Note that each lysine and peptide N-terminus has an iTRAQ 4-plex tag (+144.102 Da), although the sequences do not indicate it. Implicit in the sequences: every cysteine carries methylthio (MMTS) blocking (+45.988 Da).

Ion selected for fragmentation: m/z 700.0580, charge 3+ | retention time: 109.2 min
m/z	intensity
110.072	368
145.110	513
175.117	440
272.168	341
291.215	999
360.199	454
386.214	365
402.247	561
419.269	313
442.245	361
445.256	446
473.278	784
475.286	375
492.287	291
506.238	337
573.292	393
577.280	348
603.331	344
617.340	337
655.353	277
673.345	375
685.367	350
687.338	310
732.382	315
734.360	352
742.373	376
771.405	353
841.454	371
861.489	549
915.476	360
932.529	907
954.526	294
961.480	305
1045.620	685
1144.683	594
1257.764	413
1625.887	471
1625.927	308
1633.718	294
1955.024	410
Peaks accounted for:
291.215  y1 +K
861.489  y6
932.529  y7 +A
1045.620  y8 +L
1144.683  y9 +V
1257.764  y10 +I
1625.927  y14
360.199  b2 +SQ
473.278  b3 +L
685.367  b5 +PD
742.373  b6 +G
841.454  b7 +V
954.526  b8 +I
402.247  y2-H2O
145.110  tag ion
Sequence: SQLPDGVIVLAGVEREK [90%]
Mods: only the fixed ones
Molecular formula: C87[13C]6H160N24[15N]2O28
Calculated mass: 2097.2037 Da
Matched intensity: 48%
Cleavages seen: 10 of 16
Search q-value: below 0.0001
Observed mass: 2097.152 Da
Order not fixed by the main ion series: S1-Q2, P4-D5, G12-E16

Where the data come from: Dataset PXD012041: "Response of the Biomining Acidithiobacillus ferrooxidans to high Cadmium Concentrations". The sample analysed here came from Acidithiobacillus ferrooxidans ATCC 53993. Conditions of this sample: strain: ATCC 53993; material: cells; itraq mix: control (114), adapted to 100 mM CdSO4 (115), 60 min shock in 75 mM CdSO4 (116). Protease for the digest: trypsin. For these measurements the instrument was TripleTOF 5600.